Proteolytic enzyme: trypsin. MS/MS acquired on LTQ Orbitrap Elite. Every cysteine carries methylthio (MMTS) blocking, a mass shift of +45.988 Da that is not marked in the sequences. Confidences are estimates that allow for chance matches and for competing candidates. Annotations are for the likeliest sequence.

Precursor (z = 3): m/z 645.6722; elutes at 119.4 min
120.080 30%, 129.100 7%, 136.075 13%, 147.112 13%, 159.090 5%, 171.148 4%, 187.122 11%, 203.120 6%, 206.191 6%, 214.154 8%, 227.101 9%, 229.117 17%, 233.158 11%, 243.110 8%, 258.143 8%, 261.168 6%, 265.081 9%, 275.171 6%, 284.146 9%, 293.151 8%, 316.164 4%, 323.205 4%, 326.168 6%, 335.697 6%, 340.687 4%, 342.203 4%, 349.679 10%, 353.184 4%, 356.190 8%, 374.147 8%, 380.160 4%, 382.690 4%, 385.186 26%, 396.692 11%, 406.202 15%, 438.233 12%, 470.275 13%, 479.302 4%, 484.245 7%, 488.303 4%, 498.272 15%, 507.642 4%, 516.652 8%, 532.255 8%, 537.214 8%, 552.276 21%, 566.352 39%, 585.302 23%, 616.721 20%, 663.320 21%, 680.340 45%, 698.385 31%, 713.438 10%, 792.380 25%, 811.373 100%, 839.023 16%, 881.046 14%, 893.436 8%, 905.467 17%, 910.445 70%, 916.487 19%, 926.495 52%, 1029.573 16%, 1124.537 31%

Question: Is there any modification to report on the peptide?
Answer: No, nothing to report.

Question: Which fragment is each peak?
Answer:
imm. Y: 136.075
y1: 147.112
a2: 214.154
internal-LD: 229.117
internal-NQ: 243.110
y2-NH3: 258.143
y2: 275.171
internal-ILD: 342.203
b3: 356.190
internal-MQN: 374.147
y3: 438.233
b4: 484.245
internal-MQNY: 537.214
y4: 552.276
b5: 585.302
y5-NH3: 663.320
y5: 680.340
b6: 698.385
y6: 811.373
y7: 910.445
b8: 926.495
y9: 1124.537

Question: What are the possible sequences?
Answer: QLNQTILDVVMQNYQK (confident)

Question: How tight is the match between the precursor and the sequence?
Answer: Expected m/z 645.6717; deviation +0.8 ppm.

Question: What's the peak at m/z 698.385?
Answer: Peak at m/z 698.385, assigned b6: the first 6 residues (QLNQTI), charge 1+.

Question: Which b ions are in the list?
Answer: b3, b4, b5, b6 and b8.